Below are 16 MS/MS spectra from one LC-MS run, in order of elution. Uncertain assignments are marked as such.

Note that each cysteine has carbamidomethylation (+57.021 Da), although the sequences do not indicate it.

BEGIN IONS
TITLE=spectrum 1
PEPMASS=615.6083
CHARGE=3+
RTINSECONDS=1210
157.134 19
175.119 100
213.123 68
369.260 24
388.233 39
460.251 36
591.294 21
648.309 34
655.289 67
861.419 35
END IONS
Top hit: ALEHGM[Oxidation]PPSGGM[Oxidation]GMGIDR
Assignment confidence: highly likely
Chemical formula: C74H121N23O26S3
Peaks accounted for: a2 = 157.13, y1 = 175.12, y4 = 460.25, y5 = 591.29, y6 = 648.31, b6 = 655.29

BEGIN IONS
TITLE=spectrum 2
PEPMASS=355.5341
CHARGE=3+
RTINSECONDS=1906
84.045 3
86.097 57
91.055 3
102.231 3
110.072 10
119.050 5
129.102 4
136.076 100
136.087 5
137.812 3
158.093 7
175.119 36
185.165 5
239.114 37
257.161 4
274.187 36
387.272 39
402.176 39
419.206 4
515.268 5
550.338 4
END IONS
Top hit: THYIYLVR
Assignment confidence: almost certain
Chemical formula: C51H77N13O12
Peaks accounted for: immonium L/I = 86.10, immonium H = 110.07, immonium Y = 136.08, y1-NH3 = 158.09, y1 = 175.12, b2 = 239.11, y2-NH3 = 257.16, y2 = 274.19, y3 = 387.27, b3 = 402.18, b4 = 515.27, y4 = 550.34

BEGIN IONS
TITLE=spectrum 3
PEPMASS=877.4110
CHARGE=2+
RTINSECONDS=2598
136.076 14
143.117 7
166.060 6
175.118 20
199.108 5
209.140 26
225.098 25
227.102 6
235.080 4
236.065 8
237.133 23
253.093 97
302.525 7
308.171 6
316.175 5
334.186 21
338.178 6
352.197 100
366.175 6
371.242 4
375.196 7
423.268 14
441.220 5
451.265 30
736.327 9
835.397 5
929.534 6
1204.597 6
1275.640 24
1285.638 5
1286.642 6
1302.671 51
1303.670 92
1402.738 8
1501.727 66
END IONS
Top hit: DHPEACDNTLLIAER
Assignment confidence: highly likely
Chemical formula: C72H116N22O27S
Peaks accounted for: y1 = 175.12, a2 = 225.10, b2-H2O = 235.08, b2 = 253.09, y3 = 375.20, y8 = 929.53, y10 = 1204.60, y11 = 1275.64, y13 = 1501.73

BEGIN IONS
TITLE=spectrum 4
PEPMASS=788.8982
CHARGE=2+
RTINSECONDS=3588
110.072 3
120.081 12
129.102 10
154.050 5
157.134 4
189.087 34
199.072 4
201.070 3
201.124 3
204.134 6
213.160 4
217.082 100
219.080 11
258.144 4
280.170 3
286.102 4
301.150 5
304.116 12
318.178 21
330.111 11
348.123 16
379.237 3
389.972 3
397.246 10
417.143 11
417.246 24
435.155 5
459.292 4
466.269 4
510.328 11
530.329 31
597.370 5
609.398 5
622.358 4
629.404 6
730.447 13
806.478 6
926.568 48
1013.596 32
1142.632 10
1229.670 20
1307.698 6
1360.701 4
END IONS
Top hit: SEMSESPVTVIVNGK
Assignment confidence: almost certain
Chemical formula: C66H113N17O25S
Peaks accounted for: y1-H2O = 129.10, a2 = 189.09, b2-H2O = 199.07, MS-H2O internal = 201.07, VT internal = 201.12, y2 = 204.13, VI internal = 213.16, b2 = 217.08, MS internal = 219.08, SES-H2O internal = 286.10, y3-NH3 = 301.15, SES internal = 304.12, y3 = 318.18, b3-H2O = 330.11, b3 = 348.12, PVTV internal = 397.25, b4-H2O = 417.14, y4 = 417.25, b4 = 435.16, PVTVI internal = 510.33, y5 = 530.33, PVTVIV internal = 609.40, y6 = 629.40, y7 = 730.45, y9 = 926.57, y10 = 1013.60, y11 = 1142.63, y12 = 1229.67, y13 = 1360.70

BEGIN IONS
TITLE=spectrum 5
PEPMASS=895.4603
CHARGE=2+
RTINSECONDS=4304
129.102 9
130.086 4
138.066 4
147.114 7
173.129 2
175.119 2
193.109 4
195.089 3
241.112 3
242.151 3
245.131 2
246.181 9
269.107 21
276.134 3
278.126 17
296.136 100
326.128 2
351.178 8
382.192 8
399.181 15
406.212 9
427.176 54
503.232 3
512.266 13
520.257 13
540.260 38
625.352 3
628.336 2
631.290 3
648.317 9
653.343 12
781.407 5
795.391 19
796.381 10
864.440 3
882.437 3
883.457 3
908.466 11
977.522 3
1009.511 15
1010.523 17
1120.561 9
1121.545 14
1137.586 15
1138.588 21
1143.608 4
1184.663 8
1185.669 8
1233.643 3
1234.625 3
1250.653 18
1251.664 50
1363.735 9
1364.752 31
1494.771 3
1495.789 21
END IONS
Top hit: TGHMILQTLFQNCVK
Assignment confidence: almost certain
Chemical formula: C78H128N22O22S2
Peaks accounted for: y1-H2O = 129.10, y1-NH3 = 130.09, y1 = 147.11, GH internal = 195.09, HM-CO internal = 241.11, LQ internal = 242.15, MI internal = 245.13, y2 = 246.18, HM internal = 269.11, FQ internal = 276.13, b3-H2O = 278.13, b3 = 296.14, GHM internal = 326.13, HMI internal = 382.19, a4 = 399.18, y3 = 406.21, b4 = 427.18, y4-NH3 = 503.23, a5 = 512.27, y4 = 520.26, b5 = 540.26, a6 = 625.35, y5-NH3 = 631.29, y5 = 648.32, b6 = 653.34, b7 = 781.41, y6 = 795.39, b8-H2O = 864.44, b8 = 882.44, y7 = 908.47, b9-H2O = 977.52, y8 = 1009.51, y8 isotope = 1010.52, y9-NH3 = 1120.56, y9 = 1137.59, y9 isotope = 1138.59, y10-NH3 = 1233.64, y10 = 1250.65, y11 = 1363.74, y12 = 1494.77

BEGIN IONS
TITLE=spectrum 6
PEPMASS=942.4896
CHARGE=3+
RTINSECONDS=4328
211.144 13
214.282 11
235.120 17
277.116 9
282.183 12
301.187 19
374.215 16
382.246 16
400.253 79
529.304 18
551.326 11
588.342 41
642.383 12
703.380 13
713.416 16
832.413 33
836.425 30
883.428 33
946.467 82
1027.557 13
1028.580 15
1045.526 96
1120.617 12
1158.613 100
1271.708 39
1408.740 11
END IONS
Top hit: TAKVELAAQNEFDHLIVNEDVATAAR
Assignment confidence: almost certain
Chemical formula: C122H197N35O42
Peaks accounted for: EF internal = 277.12, b3 = 301.19, b4-H2O = 382.25, b4 = 400.25, b5 = 529.30, y6 = 588.34, b6 = 642.38, y7 = 703.38, b7 = 713.42, y8 = 832.41, y9 = 946.47, y10 = 1045.53, y11 = 1158.61, y12 = 1271.71, y13 = 1408.74

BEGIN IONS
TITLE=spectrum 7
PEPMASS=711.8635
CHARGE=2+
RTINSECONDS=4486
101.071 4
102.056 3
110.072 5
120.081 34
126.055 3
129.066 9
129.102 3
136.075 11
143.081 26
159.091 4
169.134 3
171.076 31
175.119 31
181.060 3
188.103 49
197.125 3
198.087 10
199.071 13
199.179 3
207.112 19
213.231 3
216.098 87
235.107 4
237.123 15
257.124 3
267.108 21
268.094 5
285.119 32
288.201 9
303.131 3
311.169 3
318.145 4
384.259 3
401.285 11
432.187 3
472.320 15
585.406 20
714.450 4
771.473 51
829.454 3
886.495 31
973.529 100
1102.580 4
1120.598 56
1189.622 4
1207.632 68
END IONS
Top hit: NTSFSDGELALLR
Assignment confidence: almost certain
Chemical formula: C61H99N17O22
Peaks accounted for: immonium E = 102.06, immonium F = 120.08, y1 = 175.12, a2 = 188.10, b2-H2O = 198.09, b2-NH3 = 199.07, SF-CO internal = 207.11, b2 = 216.10, SF internal = 235.11, b3-H2O = 285.12, y2 = 288.20, b3 = 303.13, y3-NH3 = 384.26, y3 = 401.29, b4-H2O = 432.19, y4 = 472.32, y5 = 585.41, y6 = 714.45, y7 = 771.47, y8 = 886.50, y9 = 973.53, y10-H2O = 1102.58, y10 = 1120.60, y11-H2O = 1189.62, y11 = 1207.63

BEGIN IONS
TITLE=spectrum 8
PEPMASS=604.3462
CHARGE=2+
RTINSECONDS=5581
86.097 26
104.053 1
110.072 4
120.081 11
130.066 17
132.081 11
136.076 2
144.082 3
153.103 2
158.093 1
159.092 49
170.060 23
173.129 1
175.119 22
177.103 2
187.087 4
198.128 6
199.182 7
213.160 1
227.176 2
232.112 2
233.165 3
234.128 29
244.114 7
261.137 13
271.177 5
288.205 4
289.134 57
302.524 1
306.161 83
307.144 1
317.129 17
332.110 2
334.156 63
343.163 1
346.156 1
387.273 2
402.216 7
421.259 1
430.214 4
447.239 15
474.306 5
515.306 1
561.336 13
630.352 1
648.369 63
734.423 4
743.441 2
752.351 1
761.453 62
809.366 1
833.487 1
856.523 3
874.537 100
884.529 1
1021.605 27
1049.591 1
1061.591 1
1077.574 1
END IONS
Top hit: WFLISSSVLR
Assignment confidence: almost certain
Chemical formula: C58H90N14O14
Peaks accounted for: immonium L/I = 86.10, immonium F = 120.08, y1-NH3 = 158.09, immonium W = 159.09, y1 = 175.12, LI-CO internal = 199.18, VL internal = 213.16, LI internal = 227.18, y2-NH3 = 271.18, y2 = 288.21, a2 = 306.16, b2 = 334.16, y3 = 387.27, b3 = 447.24, y4 = 474.31, y5 = 561.34, y6-H2O = 630.35, y6 = 648.37, y7-H2O = 743.44, y7 = 761.45, y8-H2O = 856.52, y8 = 874.54, y9 = 1021.61

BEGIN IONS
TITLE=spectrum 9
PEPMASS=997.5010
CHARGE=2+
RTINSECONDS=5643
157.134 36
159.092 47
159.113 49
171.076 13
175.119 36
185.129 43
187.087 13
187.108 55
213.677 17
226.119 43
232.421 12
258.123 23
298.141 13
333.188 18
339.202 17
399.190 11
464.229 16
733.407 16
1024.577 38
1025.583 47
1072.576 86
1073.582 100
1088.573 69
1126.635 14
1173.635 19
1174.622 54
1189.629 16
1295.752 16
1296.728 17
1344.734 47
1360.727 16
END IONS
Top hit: SVETSM[Oxidation]GLTPLEGLVMGTR
Assignment confidence: highly likely
Chemical formula: C83H144N22O30S2
Peaks accounted for: a2 = 159.11, y1 = 175.12, b2 = 187.11, b3-H2O = 298.14, y3 = 333.19, b4-H2O = 399.19, y4 = 464.23, y7 = 733.41, y10 = 1072.58, y10 isotope = 1073.58, y11 = 1173.64

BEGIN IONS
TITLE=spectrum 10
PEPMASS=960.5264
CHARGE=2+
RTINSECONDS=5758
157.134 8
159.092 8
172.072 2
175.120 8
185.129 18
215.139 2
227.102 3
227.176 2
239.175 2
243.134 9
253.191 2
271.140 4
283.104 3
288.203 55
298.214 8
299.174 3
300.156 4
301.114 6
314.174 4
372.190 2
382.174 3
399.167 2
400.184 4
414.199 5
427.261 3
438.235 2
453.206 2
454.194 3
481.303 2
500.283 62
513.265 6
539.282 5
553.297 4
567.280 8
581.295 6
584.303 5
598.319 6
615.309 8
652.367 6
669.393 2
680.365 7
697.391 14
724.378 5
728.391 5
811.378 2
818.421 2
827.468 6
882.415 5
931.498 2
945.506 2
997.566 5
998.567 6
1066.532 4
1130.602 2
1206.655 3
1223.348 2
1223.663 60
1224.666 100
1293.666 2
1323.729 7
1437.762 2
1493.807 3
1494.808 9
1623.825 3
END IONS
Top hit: ALLEGNVPEGLVIDPDLR
Assignment confidence: almost certain
Chemical formula: C85H142N22O28
Peaks accounted for: a2 = 157.13, GN internal = 172.07, y1 = 175.12, b2 = 185.13, LE-CO internal = 215.14, PE internal = 227.10, LL internal = 227.18, LE internal = 243.13, GNV internal = 271.14, EGN-H2O internal = 283.10, y2 = 288.20, b3 = 298.21, LEG internal = 300.16, EGN internal = 301.11, EGNV internal = 400.18, LEGN internal = 414.20, b4 = 427.26, y4 = 500.28, b6-NH3 = 581.30, b6 = 598.32, y5 = 615.31, a7 = 669.39, b7-NH3 = 680.37, b7 = 697.39, y6 = 728.39, y7 = 827.47, y9 = 997.57, y9 isotope = 998.57, y11-NH3 = 1206.66, y11 = 1223.66, y14 = 1493.81

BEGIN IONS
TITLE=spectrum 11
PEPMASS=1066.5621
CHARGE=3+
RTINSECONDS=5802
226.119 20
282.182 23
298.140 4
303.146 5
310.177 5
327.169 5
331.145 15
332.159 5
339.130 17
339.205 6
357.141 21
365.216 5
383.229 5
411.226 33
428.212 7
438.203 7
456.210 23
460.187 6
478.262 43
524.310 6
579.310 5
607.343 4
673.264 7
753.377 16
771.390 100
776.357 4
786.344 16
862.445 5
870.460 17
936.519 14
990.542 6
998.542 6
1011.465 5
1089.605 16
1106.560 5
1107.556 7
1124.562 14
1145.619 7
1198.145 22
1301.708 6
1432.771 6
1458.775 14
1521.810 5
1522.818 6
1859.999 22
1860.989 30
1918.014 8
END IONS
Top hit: TIPALELNDGNSIPQLGYGVFKVPPAETEK
Assignment confidence: highly likely
Chemical formula: C145H229N35O46
Peaks accounted for: IPA internal = 282.18, PAE internal = 298.14, IPQ internal = 339.21, b4-H2O = 365.22, b4 = 383.23, PALE internal = 411.23, PALEL internal = 524.31, b6-H2O = 607.34, y7-H2O = 753.38, y7 = 771.39, y8 = 870.46, y9 = 998.54, y10 = 1145.62, y12 = 1301.71, y14 = 1521.81, y14 isotope = 1522.82, y17 = 1860.00, y17 isotope = 1860.99

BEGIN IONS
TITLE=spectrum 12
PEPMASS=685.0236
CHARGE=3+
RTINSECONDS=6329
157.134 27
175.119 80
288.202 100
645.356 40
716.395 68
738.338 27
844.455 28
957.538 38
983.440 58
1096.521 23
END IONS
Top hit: HSTTPDVTSGIIQAIEDLR
Assignment confidence: highly likely
Chemical formula: C87H145N25O32
Peaks accounted for: y1 = 175.12, y2 = 288.20, y5 = 645.36, y6 = 716.40, b7 = 738.34, y7 = 844.46, y8 = 957.54, b10 = 983.44, b11 = 1096.52

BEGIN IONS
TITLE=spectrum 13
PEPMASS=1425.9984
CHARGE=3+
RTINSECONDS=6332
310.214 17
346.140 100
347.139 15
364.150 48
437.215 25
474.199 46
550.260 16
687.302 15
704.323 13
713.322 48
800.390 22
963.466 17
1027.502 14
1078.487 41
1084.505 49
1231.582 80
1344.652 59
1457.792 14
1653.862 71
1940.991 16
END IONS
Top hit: DFTLPGGPQSYIYDASM[Oxidation]NYQAEGTPLVIFGGKEYGSGSSR
Assignment confidence: about even
Peaks accounted for: PLV internal = 310.21, b3-H2O = 346.14, b3 = 364.15, PGGPQ internal = 437.22, y6 = 550.26, y7 = 713.32, y11 = 1084.51, y12 = 1231.58, y13 = 1344.65, y16 = 1653.86, y19 = 1940.99

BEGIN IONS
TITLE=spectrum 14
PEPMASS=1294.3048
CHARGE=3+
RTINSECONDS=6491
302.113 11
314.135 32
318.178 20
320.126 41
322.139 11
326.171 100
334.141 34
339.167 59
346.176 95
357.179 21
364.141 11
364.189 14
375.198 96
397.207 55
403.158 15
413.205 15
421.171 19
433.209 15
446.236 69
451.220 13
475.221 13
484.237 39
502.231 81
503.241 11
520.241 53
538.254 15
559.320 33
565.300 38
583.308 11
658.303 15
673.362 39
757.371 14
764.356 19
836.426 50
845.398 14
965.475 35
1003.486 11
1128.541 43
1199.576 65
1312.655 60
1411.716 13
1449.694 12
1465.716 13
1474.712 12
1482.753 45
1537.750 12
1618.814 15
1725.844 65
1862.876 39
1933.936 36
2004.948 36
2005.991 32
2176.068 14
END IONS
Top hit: VTYSSPEVASVGVTEEAAVAAHGADAVIAYEYNLAGNGK
Assignment confidence: almost certain
Chemical formula: C170H262N44O60
Peaks accounted for: SPE internal = 314.14, y3 = 318.18, PEV internal = 326.17, b3-H2O = 346.18, ADAV internal = 357.18, b3 = 364.19, y4 = 375.20, PEVA internal = 397.21, SPEV internal = 413.21, b4-H2O = 433.21, y5 = 446.24, b4 = 451.22, PEVAS internal = 484.24, b5-H2O = 520.24, b5 = 538.25, y6 = 559.32, PEVASV internal = 583.31, y7 = 673.36, b7 = 764.36, y8 = 836.43, b8-H2O = 845.40, y9 = 965.48, b10-H2O = 1003.49, y10 = 1128.54, y11 = 1199.58, y12 = 1312.66, y13 = 1411.72, b30-H2O++ = 1449.69, y14-NH3 = 1465.72, y14 = 1482.75, y17 = 1725.84, y18 = 1862.88, y19 = 1933.94, y20 = 2004.95

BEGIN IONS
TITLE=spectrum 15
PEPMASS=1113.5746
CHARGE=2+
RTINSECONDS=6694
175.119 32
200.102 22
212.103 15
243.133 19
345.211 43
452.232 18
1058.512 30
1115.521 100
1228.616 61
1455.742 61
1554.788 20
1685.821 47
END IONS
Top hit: APWSVMVNILGGPAEGTIEER
Assignment confidence: highly likely
Chemical formula: C98H156N26O31S
Peaks accounted for: y1 = 175.12, GGP internal = 212.10, IE internal = 243.13, y10 = 1058.51, y11 = 1115.52, y12 = 1228.62, y14 = 1455.74, y15 = 1554.79, y16 = 1685.82

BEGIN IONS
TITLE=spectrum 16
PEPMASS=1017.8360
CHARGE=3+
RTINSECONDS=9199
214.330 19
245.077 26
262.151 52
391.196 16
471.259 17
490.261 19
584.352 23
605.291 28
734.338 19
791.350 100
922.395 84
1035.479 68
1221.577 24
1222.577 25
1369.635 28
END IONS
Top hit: TLQQITIEDAAAADEIFSVLMGEDVESR
Assignment confidence: highly likely
Chemical formula: C130H211N33O49S
Peaks accounted for: ED internal = 245.08, y2 = 262.15, y3 = 391.20, b4 = 471.26, y4 = 490.26, b5 = 584.35, y5 = 605.29, y6 = 734.34, y7 = 791.35, y8 = 922.40, y9 = 1035.48, y11 = 1221.58, y11 isotope = 1222.58

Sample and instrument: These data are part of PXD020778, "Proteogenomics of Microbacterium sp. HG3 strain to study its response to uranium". Species sampled: Microbacterium sp. Sample details: strain: HG3. Protease used: trypsin. Spectra were acquired on Q Exactive HF.